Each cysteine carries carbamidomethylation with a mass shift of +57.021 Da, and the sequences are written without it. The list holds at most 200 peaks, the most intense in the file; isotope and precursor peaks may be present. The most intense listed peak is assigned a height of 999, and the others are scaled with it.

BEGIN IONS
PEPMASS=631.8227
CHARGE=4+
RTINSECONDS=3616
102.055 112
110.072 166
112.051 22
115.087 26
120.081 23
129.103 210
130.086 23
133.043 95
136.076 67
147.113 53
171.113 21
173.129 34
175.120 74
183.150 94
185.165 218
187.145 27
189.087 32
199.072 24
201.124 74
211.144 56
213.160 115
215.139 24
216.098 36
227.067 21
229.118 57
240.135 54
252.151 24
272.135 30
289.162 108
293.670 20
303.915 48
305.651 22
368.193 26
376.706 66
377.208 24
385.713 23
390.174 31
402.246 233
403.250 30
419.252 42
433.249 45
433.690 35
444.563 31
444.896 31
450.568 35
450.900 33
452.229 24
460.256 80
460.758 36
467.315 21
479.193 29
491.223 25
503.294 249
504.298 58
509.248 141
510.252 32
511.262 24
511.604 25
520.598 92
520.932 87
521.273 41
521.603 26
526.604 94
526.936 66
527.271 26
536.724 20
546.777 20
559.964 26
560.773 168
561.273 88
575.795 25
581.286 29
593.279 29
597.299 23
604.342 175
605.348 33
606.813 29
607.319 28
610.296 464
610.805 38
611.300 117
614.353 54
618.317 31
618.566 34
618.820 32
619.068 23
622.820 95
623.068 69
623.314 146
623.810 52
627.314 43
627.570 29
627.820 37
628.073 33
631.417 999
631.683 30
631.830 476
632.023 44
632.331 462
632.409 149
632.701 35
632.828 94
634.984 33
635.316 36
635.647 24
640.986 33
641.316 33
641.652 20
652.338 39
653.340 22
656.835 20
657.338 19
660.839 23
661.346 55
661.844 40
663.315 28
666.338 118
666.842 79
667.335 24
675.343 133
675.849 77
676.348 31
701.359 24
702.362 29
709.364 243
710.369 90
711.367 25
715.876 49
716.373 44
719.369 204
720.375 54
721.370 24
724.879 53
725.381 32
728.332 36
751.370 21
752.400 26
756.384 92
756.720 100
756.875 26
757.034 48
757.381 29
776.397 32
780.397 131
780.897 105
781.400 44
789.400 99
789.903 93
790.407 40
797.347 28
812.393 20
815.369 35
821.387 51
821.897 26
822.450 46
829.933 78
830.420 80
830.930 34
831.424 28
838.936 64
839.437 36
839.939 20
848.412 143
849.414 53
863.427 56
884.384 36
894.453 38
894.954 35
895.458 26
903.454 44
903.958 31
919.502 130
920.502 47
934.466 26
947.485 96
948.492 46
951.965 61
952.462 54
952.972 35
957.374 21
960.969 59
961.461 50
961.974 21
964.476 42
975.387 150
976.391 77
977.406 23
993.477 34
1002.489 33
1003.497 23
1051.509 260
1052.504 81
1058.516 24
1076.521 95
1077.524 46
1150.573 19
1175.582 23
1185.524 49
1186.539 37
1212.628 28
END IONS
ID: EKLRQDLEAEHVEVEDTTLNR
Estimated confidence: 0.99
PTMs: none
Formula: C105H174N32O40
Calculated monoisotopic mass: 2523.2565 Da
Error: +2.1 ppm
Bond coverage: 15 of 20
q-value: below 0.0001
From protein: BolA-like protein 2 (Bola2, Q8BGS2)
Position in protein: 10-30
Organism: Mus musculus
Precursor neutral mass: 2523.262 Da
What each peak is: 175.120 y1, 289.162 y2, 402.246 y3, 503.294 y4, 252.151 y4++, 604.342 y5, 719.369 y6, 848.412 y7, 947.485 y8, 1076.521 y9, 1175.582 y10, 656.835 y11++, 756.875 y13++, 821.387 y14++, 756.384 y19+++, 385.713 b6++, 1212.628 b10, 606.813 b10++, 675.343 b11++, 450.568 b11+++, 724.879 b12++, 789.400 b13++, 526.604 b13+++, 838.936 b14++, 903.454 b15++, 960.969 b16++, 640.986 b16+++, 272.135 y2-NH3, 293.670 y5-H2O++, 701.359 y6-H2O, 1058.516 y9-H2O, 812.393 y14-H2O++, 240.135 b2-H2O, 752.400 b6-H2O, 376.706 b6-H2O++, 433.249 b7-H2O++, 666.338 b11-H2O++, 715.876 b12-H2O++, 780.397 b13-H2O++, 829.933 b14-H2O++, 830.420 b14-NH3++, 894.453 b15-H2O++, 951.965 b16-H2O++, 1002.489 b17-H2O++, 102.055 a1, 627.314 precursor-H2O++++, 627.570 precursor-NH3++++, 187.145 internal TL-CO, 201.124 internal DL-CO, 215.139 internal TL, 229.118 internal DL, 110.072 imm. H, 377.208 b6-H2O++ isotope, 403.250 y3 isotope, 450.900 b11+++ isotope, 504.298 y4 isotope, 526.936 b13+++ isotope, 527.271 b13+++ 2nd isotope, 605.348 y5 isotope, 607.319 b10++ isotope, 627.820 precursor-NH3++++ isotope, 628.073 precursor-NH3++++ 2nd isotope, 641.316 b16+++ isotope, 641.652 b16+++ 2nd isotope, 657.338 y11++ isotope, 666.842 b11-H2O++ isotope, 675.849 b11++ isotope, 676.348 b11++ 2nd isotope, 716.373 b12-H2O++ isotope, 720.375 y6 isotope, 725.381 b12++ isotope, 756.720 y19+++ isotope, 757.381 y13++ isotope, 780.897 b13-H2O++ isotope, 781.400 b13-H2O++ 2nd isotope, 789.903 b13++ isotope, 790.407 b13++ 2nd isotope, 839.437 b14++ isotope, 839.939 b14++ 2nd isotope, 849.414 y7 isotope, 894.954 b15-H2O++ isotope, 895.458 b15-H2O++ 2nd isotope, 903.958 b15++ isotope, 948.492 y8 isotope, 952.462 b16-H2O++ isotope, 952.972 b16-H2O++ 2nd isotope, 1077.524 y9 isotope
Apparently also in the isolation window: KYDGYTSCPLVTGYNR (3+, m/z 631.97): 452.229 y3, 509.248 y4, 610.296 y5, 709.364 y6, 822.450 y7, 919.502 y8, 975.387 b8, 1185.524 b10

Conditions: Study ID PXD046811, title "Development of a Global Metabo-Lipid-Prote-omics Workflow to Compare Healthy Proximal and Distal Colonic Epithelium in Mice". The sample originates from Mus musculus. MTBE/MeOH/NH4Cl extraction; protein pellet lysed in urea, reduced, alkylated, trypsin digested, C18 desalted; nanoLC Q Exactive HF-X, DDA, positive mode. Sample conditions: genotype: wild type; health: healthy. For digestion, trypsin was used. Data were collected with HCD fragmentation on Q Exactive HF-X.